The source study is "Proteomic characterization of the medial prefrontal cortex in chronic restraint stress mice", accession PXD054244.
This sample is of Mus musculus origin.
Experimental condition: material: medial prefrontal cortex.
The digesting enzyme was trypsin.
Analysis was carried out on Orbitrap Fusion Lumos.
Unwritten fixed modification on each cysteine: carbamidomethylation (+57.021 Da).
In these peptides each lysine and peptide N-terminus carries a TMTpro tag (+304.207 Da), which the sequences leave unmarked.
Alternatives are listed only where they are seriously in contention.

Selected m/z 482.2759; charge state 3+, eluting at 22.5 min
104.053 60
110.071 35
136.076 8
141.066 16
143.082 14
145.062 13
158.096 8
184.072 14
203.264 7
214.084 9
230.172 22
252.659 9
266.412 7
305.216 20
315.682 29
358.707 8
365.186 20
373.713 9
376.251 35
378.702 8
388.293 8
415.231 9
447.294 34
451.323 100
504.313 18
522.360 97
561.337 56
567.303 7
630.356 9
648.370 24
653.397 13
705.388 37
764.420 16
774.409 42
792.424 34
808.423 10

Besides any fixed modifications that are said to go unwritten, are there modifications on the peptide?
No reportable modification.

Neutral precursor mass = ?
1443.806 Da = 3 × (m/z − 1.00728).

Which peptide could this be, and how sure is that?
AAGGSGSMAK (near certain, 99%)

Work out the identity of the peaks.
imm. M 104.053
int GS 145.062
whole tag 305.216
b1 376.251
b2 447.294
y1 451.323
b3 504.313
y2 522.360
b4 561.337
b5-H2O 630.356
b5 648.370
y3 653.397
b6 705.388
b7-H2O 774.409
b7 792.424

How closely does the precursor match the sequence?
By calculation the m/z is 482.2740, which means an error of +4.0 ppm.